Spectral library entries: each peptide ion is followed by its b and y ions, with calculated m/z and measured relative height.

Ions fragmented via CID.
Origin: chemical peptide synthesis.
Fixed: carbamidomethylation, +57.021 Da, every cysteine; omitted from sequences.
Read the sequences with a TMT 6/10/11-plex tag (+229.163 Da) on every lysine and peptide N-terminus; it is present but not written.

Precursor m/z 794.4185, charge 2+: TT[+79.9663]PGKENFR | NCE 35
322.187   100 (y_2) / 331.218   200 (b_1) / 436.230   300 (y_3) / 490.280   1300 (y_6++) / 512.232   1400 (b_2) / 538.806   700 (y_7++)
565.273   400 (y_4) / 629.313   200 (y_8++) / 666.306   600 (b_4) / 707.363   400 (b_8++) / 922.531   200 (y_5) / 1023.564   200 (b_5)
1076.605   9999 (y_7) / 1152.607   200 (b_6) / 1266.650   100 (b_7) / 1413.718   100 (b_8)

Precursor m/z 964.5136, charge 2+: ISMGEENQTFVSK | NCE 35
376.276   5624 (y_1) / 463.308   9999 (y_2) / 469.779   625 (y_6++) / 561.327   4375 (b_3) / 562.376   5624 (y_3) / 618.348   625 (b_4)
655.843   1250 (y_9++) / 684.354   625 (y_10++) / 709.445   5000 (y_4) / 747.391   5000 (b_5) / 749.874   1250 (y_11++) / 793.390   1875 (y_12++)
810.492   4375 (y_5) / 876.433   7499 (b_6) / 938.551   7499 (y_6) / 990.476   1875 (b_7) / 1052.594   6874 (y_7) / 1118.535   3125 (b_8)
1181.636   4375 (y_8) / 1219.583   1875 (b_9) / 1310.679   1250 (y_9) / 1366.651   5000 (b_10) / 1367.700   9999 (y_10) / 1465.719   7499 (b_11)
1552.751   2500 (b_12)

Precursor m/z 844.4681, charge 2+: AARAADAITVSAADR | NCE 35
372.244   286 (b_2) / 528.346   571 (b_3) / 535.811   286 (b_9++) / 545.280   571 (y_11++) / 585.346   286 (b_10++) / 618.321   571 (y_6)
664.380   286 (b_12++) / 670.420   857 (b_5) / 699.899   286 (b_13++) / 719.368   286 (y_7) / 757.412   3427 (b_14++) / 785.447   9999 (b_6)
903.489   7997 (y_9) / 969.568   286 (b_8) / 1018.516   286 (y_10) / 1160.591   571 (y_12) / 1169.684   571 (b_10) / 1513.817   3142 (b_14)

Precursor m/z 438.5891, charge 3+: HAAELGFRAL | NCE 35
132.102   100 (y_1) / 184.118   100 (b_1++) / 203.139   100 (y_2) / 219.637   1000 (b_2++) / 255.155   3000 (b_3++) / 282.169   200 (y_5++)
319.677   6201 (b_4++) / 338.711   2800 (y_6++) / 359.240   700 (y_3) / 367.229   1800 (b_1) / 376.219   7001 (b_5++) / 403.232   300 (y_7++)
404.729   2400 (b_6++) / 478.264   100 (b_7++) / 506.309   2500 (y_4) / 509.303   1800 (b_3) / 556.314   400 (b_8++) / 563.330   9999 (y_5)
591.833   900 (b_9++) / 638.346   3701 (b_4) / 676.414   1999 (y_6) / 751.430   100 (b_5) / 805.457   800 (y_7)

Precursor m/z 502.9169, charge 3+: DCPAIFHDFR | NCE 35
175.119   200 (y_1) / 287.640   1600 (y_4++) / 322.187   7299 (y_2) / 345.197   1000 (b_1) / 361.174   2099 (y_5++) / 417.716   600 (y_6++)
437.214   1400 (y_3) / 505.228   300 (b_2) / 535.768   600 (b_7++) / 574.273   3401 (y_4) / 581.777   500 (y_9++) / 593.282   9999 (b_8++)
666.816   200 (b_9++) / 673.318   3999 (b_4) / 721.342   3601 (y_5) / 786.402   3100 (b_5) / 834.426   800 (y_6) / 905.463   300 (y_7)
933.470   1100 (b_6)

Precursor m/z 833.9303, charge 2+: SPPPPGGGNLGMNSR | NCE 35
317.202   1400 (b_1) / 530.254   1500 (y_11++) / 564.256   300 (y_5) / 578.780   7597 (y_12++) / 627.306   2800 (y_13++) / 675.833   9999 (y_14++)
677.340   500 (y_6) / 819.456   200 (b_7) / 848.404   100 (y_8) / 905.426   200 (y_9) / 962.447   400 (y_10) / 990.521   100 (b_9)
1059.500   1200 (y_11) / 1103.605   100 (b_10) / 1156.553   1999 (y_12) / 1253.606   1400 (y_13) / 1350.658   3601 (y_14)

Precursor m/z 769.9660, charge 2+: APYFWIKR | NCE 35
301.207   3798 (b_1) / 398.260   100 (b_2) / 416.274   300 (y_4++) / 489.808   200 (y_5++) / 532.377   800 (y_2) / 561.323   700 (b_3)
619.866   6298 (y_7++) / 645.461   500 (y_3) / 682.910   1100 (b_7++) / 708.392   1200 (b_4) / 831.540   900 (y_4) / 894.471   400 (b_5)
978.609   900 (y_5) / 1007.555   500 (b_6) / 1141.672   400 (y_6) / 1238.725   9999 (y_7) / 1364.813   1700 (b_7)

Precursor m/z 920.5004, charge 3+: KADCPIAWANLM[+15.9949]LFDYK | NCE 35
376.276   1771 (y_1) / 387.250   3645 (b_3++) / 467.265   833 (b_4++) / 515.791   729 (b_5++) / 531.281   208 (y_6++) / 539.339   6772 (y_2)
572.333   3230 (b_6++) / 587.428   521 (b_1) / 607.852   5834 (b_7++) / 644.844   104 (y_8++) / 654.366   4062 (y_3) / 658.465   312 (b_2)
680.363   417 (y_9++) / 700.892   3332 (b_8++) / 736.410   7289 (b_9++) / 773.492   3332 (b_3) / 793.432   9999 (b_10++) / 801.434   6039 (y_4)
808.921   312 (y_11++) / 849.974   9999 (b_11++) / 865.463   208 (y_12++) / 923.491   1562 (b_12++) / 933.523   521 (b_4) / 980.033   5312 (b_13++)
1030.576   104 (b_5) / 1051.518   312 (y_15++) / 1053.568   2917 (b_14++) / 1061.554   3437 (y_6) / 1111.081   5000 (b_15++) / 1143.660   1562 (b_6)
1174.638   1146 (y_7) / 1192.613   1562 (b_16++) / 1214.697   2291 (b_7) / 1288.681   2187 (y_8) / 1359.718   1354 (y_9) / 1400.776   1042 (b_8)
1471.813   937 (b_9) / 1545.797   625 (y_10) / 1585.856   312 (b_10) / 1616.834   312 (y_11) / 1698.940   208 (b_11) / 1987.002   312 (y_14)

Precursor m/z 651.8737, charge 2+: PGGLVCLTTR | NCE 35
276.167   600 (y_2) / 327.223   1100 (b_1) / 375.202   700 (y_6++) / 377.214   700 (y_3) / 384.244   2099 (b_2) / 431.744   100 (y_7++)
441.266   2800 (b_3) / 460.255   200 (y_8++) / 490.298   1100 (y_4) / 554.350   9999 (b_4) / 653.418   900 (b_5) / 749.397   3798 (y_6)
813.449   6498 (b_6) / 862.482   2199 (y_7) / 919.503   3601 (y_8) / 926.533   5800 (b_7) / 976.524   4299 (y_9) / 1027.581   3899 (b_8)
1128.628   3899 (b_9)